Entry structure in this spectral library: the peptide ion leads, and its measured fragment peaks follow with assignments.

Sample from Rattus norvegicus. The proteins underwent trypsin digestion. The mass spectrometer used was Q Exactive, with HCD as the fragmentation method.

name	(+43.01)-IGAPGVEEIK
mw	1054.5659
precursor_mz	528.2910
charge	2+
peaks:
Mz=143.118, relInt=2; Mz=147.076, relInt=2; Mz=147.112, relInt=13, ann=y1; Mz=150.988, relInt=2;
Mz=155.081, relInt=9, ann=internal PG; Mz=157.097, relInt=29, ann=b1; Mz=157.133, relInt=3; Mz=159.092, relInt=3;
Mz=166.966, relInt=2; Mz=169.134, relInt=2; Mz=171.112, relInt=25; Mz=173.057, relInt=1;
Mz=173.092, relInt=4; Mz=173.129, relInt=3; Mz=175.119, relInt=9; Mz=180.102, relInt=9;
Mz=182.081, relInt=2; Mz=183.077, relInt=2; Mz=185.165, relInt=3; Mz=187.107, relInt=2;
Mz=194.873, relInt=2; Mz=197.128, relInt=3; Mz=199.180, relInt=8; Mz=201.087, relInt=2;
Mz=201.123, relInt=2, ann=internal VE-CO; Mz=202.083, relInt=1; Mz=204.135, relInt=2; Mz=207.112, relInt=11;
Mz=212.103, relInt=2; Mz=213.159, relInt=4; Mz=214.118, relInt=100, ann=b2; Mz=218.153, relInt=2;
Mz=219.149, relInt=3; Mz=226.155, relInt=5; Mz=227.175, relInt=4; Mz=229.118, relInt=2, ann=internal VE;
Mz=234.145, relInt=4; Mz=235.107, relInt=13; Mz=237.123, relInt=3; Mz=247.107, relInt=4;
Mz=249.159, relInt=3; Mz=254.150, relInt=9, ann=internal PGV; Mz=257.160, relInt=7, ann=a3; Mz=257.937, relInt=2;
Mz=259.091, relInt=3, ann=internal EE; Mz=260.197, relInt=11, ann=y2; Mz=261.125, relInt=3; Mz=264.137, relInt=2;
Mz=285.156, relInt=13, ann=b3; Mz=286.140, relInt=2, ann=internal GVE; Mz=291.165, relInt=2; Mz=295.163, relInt=3;
Mz=301.187, relInt=4; Mz=311.173, relInt=2; Mz=337.184, relInt=4; Mz=340.259, relInt=3;
Mz=365.182, relInt=3; Mz=371.228, relInt=3, ann=y3-H2O; Mz=383.190, relInt=13, ann=internal PGVE; Mz=386.215, relInt=24, ann=y7++;
Mz=389.239, relInt=4, ann=y3; Mz=390.233, relInt=2; Mz=466.229, relInt=2; Mz=484.244, relInt=2;
Mz=489.305, relInt=3; Mz=490.825, relInt=2; Mz=494.224, relInt=2; Mz=500.267, relInt=4, ann=y4-H2O;
Mz=512.233, relInt=25, ann=internal PGVEE; Mz=517.343, relInt=3; Mz=518.283, relInt=12, ann=y4; Mz=535.297, relInt=3;
Mz=543.131, relInt=2; Mz=556.806, relInt=2; Mz=587.345, relInt=3; Mz=597.321, relInt=4;
Mz=625.318, relInt=12, ann=internal PGVEEI; Mz=636.357, relInt=3; Mz=643.324, relInt=3; Mz=674.370, relInt=12, ann=y6;
Mz=676.592, relInt=2; Mz=682.367, relInt=4; Mz=771.422, relInt=90, ann=y7; Mz=794.429, relInt=3;
Mz=795.422, relInt=4; Mz=842.470, relInt=3; Mz=899.478, relInt=17, ann=y9; Mz=1092.718, relInt=3
Confidence: 90%

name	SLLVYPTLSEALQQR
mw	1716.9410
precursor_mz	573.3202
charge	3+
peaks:
Mz=147.113, relInt=14; Mz=157.134, relInt=6; Mz=158.092, relInt=5, ann=y1-NH3; Mz=159.092, relInt=14;
Mz=171.113, relInt=11, ann=internal PT-CO; Mz=173.128, relInt=96, ann=a2; Mz=175.119, relInt=23, ann=y1; Mz=181.097, relInt=16, ann=internal PT-H2O;
Mz=185.165, relInt=50, ann=internal LV-CO; Mz=189.087, relInt=7, ann=internal SE-CO; Mz=191.118, relInt=5; Mz=197.128, relInt=9;
Mz=199.108, relInt=14, ann=internal PT; Mz=199.180, relInt=7, ann=internal LL-CO; Mz=201.123, relInt=63, ann=b2; Mz=213.159, relInt=28, ann=internal LV;
Mz=217.082, relInt=10, ann=internal SE; Mz=227.175, relInt=5, ann=internal LL; Mz=235.081, relInt=9; Mz=235.143, relInt=6, ann=internal VY-CO;
Mz=242.150, relInt=5, ann=internal LQ; Mz=244.165, relInt=5; Mz=260.197, relInt=6; Mz=261.123, relInt=3, ann=internal YP;
Mz=263.138, relInt=11, ann=internal VY; Mz=277.154, relInt=5; Mz=286.150, relInt=9, ann=y2-NH3; Mz=288.118, relInt=8, ann=internal SEA;
Mz=294.180, relInt=11, ann=internal PTL-H2O; Mz=303.177, relInt=21, ann=y2; Mz=312.190, relInt=5, ann=internal PTL; Mz=314.207, relInt=43, ann=b3;
Mz=319.110, relInt=6; Mz=331.198, relInt=5; Mz=341.219, relInt=6; Mz=344.161, relInt=13, ann=internal YPT-H2O;
Mz=362.170, relInt=7, ann=internal YPT; Mz=381.212, relInt=14; Mz=406.145, relInt=8; Mz=411.188, relInt=5;
Mz=413.227, relInt=4, ann=y3-H2O; Mz=413.275, relInt=20, ann=b4; Mz=414.208, relInt=11, ann=y3-NH3; Mz=431.236, relInt=45, ann=y3;
Mz=452.680, relInt=8; Mz=454.684, relInt=5; Mz=457.261, relInt=10; Mz=473.284, relInt=12;
Mz=490.677, relInt=8; Mz=504.318, relInt=6; Mz=510.257, relInt=7; Mz=512.690, relInt=6;
Mz=514.279, relInt=6, ann=y9-H2O++; Mz=517.203, relInt=8; Mz=519.234, relInt=5; Mz=527.291, relInt=6, ann=y4-NH3;
Mz=544.321, relInt=52, ann=y4; Mz=556.209, relInt=5; Mz=558.327, relInt=5, ann=b5-H2O; Mz=562.805, relInt=7, ann=y10-H2O++;
Mz=563.297, relInt=5, ann=y10-NH3++; Mz=569.208, relInt=9; Mz=576.340, relInt=14, ann=b5; Mz=598.327, relInt=5, ann=y5-NH3;
Mz=600.307, relInt=6; Mz=613.330, relInt=21; Mz=615.356, relInt=87, ann=y5; Mz=619.344, relInt=5;
Mz=619.743, relInt=7; Mz=639.242, relInt=5; Mz=648.253, relInt=11; Mz=653.344, relInt=8, ann=y11++;
Mz=670.261, relInt=17; Mz=685.434, relInt=5; Mz=690.384, relInt=18; Mz=695.265, relInt=6;
Mz=695.769, relInt=7; Mz=726.389, relInt=7, ann=y6-H2O; Mz=741.422, relInt=7; Mz=742.385, relInt=6;
Mz=744.398, relInt=45, ann=y6; Mz=750.307, relInt=9; Mz=759.314, relInt=13; Mz=762.367, relInt=5;
Mz=803.472, relInt=13; Mz=805.468, relInt=6; Mz=809.838, relInt=8; Mz=813.425, relInt=8, ann=y7-H2O;
Mz=831.431, relInt=100, ann=y7; Mz=904.353, relInt=5; Mz=914.507, relInt=11; Mz=915.503, relInt=13;
Mz=926.496, relInt=7, ann=y8-H2O; Mz=931.525, relInt=13; Mz=944.515, relInt=36, ann=y8; Mz=1033.403, relInt=9;
Mz=1045.565, relInt=23, ann=y9; Mz=1055.543, relInt=8; Mz=1124.603, relInt=9, ann=y10-H2O; Mz=1142.616, relInt=34, ann=y10
Confidence: 99%